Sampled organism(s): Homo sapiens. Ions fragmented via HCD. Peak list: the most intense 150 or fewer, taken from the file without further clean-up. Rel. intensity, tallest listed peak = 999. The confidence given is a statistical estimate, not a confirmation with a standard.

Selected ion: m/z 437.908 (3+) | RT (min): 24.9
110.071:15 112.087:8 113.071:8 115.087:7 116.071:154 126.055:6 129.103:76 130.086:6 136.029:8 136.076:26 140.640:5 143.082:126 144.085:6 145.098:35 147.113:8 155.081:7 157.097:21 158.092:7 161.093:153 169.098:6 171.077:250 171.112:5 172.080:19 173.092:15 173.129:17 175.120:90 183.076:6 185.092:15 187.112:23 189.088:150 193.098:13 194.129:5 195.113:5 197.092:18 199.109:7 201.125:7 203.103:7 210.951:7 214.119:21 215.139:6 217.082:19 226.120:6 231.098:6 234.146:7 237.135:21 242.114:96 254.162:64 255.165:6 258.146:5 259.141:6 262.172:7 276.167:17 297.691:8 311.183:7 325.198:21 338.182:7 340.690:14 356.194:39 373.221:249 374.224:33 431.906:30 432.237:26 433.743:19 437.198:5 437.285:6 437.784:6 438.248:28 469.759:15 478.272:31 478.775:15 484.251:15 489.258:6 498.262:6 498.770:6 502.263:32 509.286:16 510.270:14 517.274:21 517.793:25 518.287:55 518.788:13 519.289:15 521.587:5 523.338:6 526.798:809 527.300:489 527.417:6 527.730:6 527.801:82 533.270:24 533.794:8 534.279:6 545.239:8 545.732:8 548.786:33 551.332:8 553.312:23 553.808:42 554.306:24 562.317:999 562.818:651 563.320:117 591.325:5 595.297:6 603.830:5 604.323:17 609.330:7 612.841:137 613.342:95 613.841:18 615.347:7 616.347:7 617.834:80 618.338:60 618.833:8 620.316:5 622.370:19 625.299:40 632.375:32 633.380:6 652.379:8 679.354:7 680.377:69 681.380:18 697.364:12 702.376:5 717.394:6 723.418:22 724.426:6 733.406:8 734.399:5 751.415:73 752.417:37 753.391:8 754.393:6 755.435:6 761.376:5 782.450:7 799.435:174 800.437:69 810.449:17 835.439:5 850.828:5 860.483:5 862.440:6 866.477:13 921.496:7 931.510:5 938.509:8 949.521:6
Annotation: 112.087 [immonium R-NH3], 145.098 [int. TA-CO], 155.081 [int. TA-H2O], 157.097 [int. PS-CO], 158.092 [y1-NH3], 161.093 [a2], 169.098 [int. AP], 171.077 [b2-H2O], 171.112 [int. PT-CO], 172.080 [b2-H2O M+1], 173.092 [int. TA], 173.129 [int. SL-CO], 175.120 [y1], 185.092 [int. PS], 187.112 [y3^2+], 189.088 [b2], 199.109 [int. PT], 201.125 [int. SL], 242.114 [b3-H2O], 254.162 [int. PR], 255.165 [int. PR M+1], 259.141 [y2-NH3], 276.167 [y2], 325.198 [int. APR], 356.194 [y3-NH3], 373.221 [y3], 374.224 [y3 M+1], 431.906 [parent-H2O^3+], 432.237 [parent-H2O^3+ M+1], 438.248 [int. PRPS], 469.759 [y8-NH3^2+], 478.272 [y8^2+], 478.775 [y8^2+ M+1], 484.251 [y4-H2O], 502.263 [y4], 517.793 [y9-H2O^2+], 518.287 [y9-NH3^2+], 518.788 [y9-NH3^2+ M+1], 519.289 [y9-NH3^2+ M+2], 526.798 [y9^2+], 527.300 [y9^2+ M+1], 527.801 [y9^2+ M+2], 551.332 [int. PRPSL], 553.312 [y10-H2O^2+], 553.808 [y10-NH3^2+], 554.306 [y10-NH3^2+ M+1], 562.317 [y10^2+], 562.818 [y10^2+ M+1], 563.320 [y10^2+ M+2], 603.830 [y11-H2O^2+], 604.323 [y11-NH3^2+], 612.841 [y11^2+], 613.342 [y11^2+ M+1], 613.841 [y11^2+ M+2], 615.347 [y5], 679.354 [b7-H2O], 680.377 [int. PRPSLE], 681.380 [int. PRPSLE M+1], 697.364 [b7], 702.376 [y6], 782.450 [a8], 799.435 [y7], 800.437 [y7 M+1], 810.449 [b8], 938.509 [y8-NH3]
Possible peptides:
* STAPRPSLEPTR (99%)
PTMs: none; Share of listed intensity explained: 80%; Source protein: [Pyruvate dehydrogenase (acetyl-transferring)] kinase isozyme 3, mitochondrial (PDK3, Q15120); Position in protein: 306-317; Organism: Homo sapiens; Order taken from the database: none